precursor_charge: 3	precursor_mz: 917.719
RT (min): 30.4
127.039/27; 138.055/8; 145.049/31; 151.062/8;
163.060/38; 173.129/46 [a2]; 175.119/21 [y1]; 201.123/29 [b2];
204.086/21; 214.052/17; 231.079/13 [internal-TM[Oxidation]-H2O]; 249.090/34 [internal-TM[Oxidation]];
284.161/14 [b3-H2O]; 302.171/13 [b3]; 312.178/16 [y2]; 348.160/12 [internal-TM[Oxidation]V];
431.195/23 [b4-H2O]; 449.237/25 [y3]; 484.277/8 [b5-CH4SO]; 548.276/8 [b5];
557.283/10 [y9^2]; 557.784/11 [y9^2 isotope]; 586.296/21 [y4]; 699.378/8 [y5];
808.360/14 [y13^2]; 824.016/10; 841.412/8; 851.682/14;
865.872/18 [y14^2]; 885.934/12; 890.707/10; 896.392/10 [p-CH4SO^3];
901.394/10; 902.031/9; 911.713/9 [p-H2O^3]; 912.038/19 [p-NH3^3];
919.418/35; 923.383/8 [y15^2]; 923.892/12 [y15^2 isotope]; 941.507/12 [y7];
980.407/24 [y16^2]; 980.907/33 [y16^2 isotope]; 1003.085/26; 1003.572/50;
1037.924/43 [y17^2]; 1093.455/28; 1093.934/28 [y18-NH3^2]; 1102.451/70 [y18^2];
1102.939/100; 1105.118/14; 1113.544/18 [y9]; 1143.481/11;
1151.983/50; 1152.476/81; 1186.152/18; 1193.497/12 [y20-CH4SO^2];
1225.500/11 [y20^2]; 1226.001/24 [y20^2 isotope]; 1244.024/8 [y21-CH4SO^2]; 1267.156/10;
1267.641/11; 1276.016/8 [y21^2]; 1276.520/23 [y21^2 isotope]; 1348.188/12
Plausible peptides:
1. SLTM[Oxidation]VEDNDDEEEDGDELLHHHR [confident]
Modified residues: oxidation on M4; Calculated mass: 2750.1362 Da; Matched intensity: 52%; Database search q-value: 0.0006; Observed mass: 2750.135 Da

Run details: Taxonomy: Rattus norvegicus. Protein cleavage by trypsin. Fragmentation: HCD; instrument: Orbitrap Fusion.